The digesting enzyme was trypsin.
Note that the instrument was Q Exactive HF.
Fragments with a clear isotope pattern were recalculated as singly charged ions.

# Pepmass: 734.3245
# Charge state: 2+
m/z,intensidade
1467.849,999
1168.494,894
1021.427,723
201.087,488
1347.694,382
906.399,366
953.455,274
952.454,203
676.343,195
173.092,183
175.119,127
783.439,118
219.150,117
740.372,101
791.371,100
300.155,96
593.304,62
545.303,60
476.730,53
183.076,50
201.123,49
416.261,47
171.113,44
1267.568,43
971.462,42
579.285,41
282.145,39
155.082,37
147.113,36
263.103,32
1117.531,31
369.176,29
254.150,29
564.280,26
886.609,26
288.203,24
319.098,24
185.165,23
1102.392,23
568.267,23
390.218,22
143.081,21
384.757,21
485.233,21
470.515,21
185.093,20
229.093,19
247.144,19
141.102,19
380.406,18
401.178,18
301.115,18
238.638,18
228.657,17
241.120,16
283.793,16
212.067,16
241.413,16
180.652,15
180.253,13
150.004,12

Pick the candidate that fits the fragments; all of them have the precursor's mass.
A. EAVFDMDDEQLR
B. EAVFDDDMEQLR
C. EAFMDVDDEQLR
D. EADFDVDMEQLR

Final answer: B, EAVFDDDMEQLR. How many b and y ions does each candidate match? 10 for A, 12 for B, 6 for C and 8 for D.

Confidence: confident, 99%
Interpreted peaks:
ion	m/z
y1	175.12
y2	288.20
y3	416.26
y4	545.30
y5	676.34
y6	791.37
y7	906.40
y8	1021.43
y9	1168.49
y10	1267.57
b2	201.09
b3	300.16
b2-H2O	183.08
b3-H2O	282.15
a2	173.09
internal AV	171.11
internal VF-CO	219.15
internal VF	247.14
internal FD	263.10